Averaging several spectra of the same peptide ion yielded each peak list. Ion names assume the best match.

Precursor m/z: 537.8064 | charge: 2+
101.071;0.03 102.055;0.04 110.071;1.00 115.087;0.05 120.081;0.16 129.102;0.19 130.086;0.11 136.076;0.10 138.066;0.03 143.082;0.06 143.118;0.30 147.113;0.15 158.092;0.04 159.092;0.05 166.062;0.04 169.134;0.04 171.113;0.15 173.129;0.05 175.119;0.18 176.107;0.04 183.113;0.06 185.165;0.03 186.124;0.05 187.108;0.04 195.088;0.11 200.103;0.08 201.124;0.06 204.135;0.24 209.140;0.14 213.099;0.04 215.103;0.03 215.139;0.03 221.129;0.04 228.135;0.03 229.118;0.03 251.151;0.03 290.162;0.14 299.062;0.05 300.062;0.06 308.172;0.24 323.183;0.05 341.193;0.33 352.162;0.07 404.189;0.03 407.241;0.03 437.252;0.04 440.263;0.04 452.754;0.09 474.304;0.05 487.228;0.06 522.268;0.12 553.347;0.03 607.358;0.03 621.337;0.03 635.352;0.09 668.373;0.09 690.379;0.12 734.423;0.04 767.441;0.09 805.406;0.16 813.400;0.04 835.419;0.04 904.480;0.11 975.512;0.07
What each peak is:
147.11 y1 +K
204.14 y2 +G
341.19 y3 +H
440.26 y4 +V
553.35 y5 +L
668.37 y6 +D
767.44 y7 +V
452.75 y8^2+ +H
171.11 b2 +GL
308.17 b3 +H
407.24 b4 +V
522.27 b5 +D
635.35 b6 +L
734.42 b7 +V
129.10 y1-18
130.09 y1-17
186.12 y2-18
187.11 y2-17
323.18 y3-18
290.16 b3-18
143.12 a2
607.36 a6
195.09 HG internal
201.12 DL-28 internal
215.10 VD internal
229.12 DL internal
251.15 LH internal
352.16 HVD internal
110.07 immonium H
Sequences that fit: {"GLHVDLVHGK": "firm"}
Monoisotopic mass: 1073.5982 Da | Matched intensity: 64% | Organism: Escherichia coli

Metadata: The sample is from Escherichia coli. Peptides were fragmented with HCD.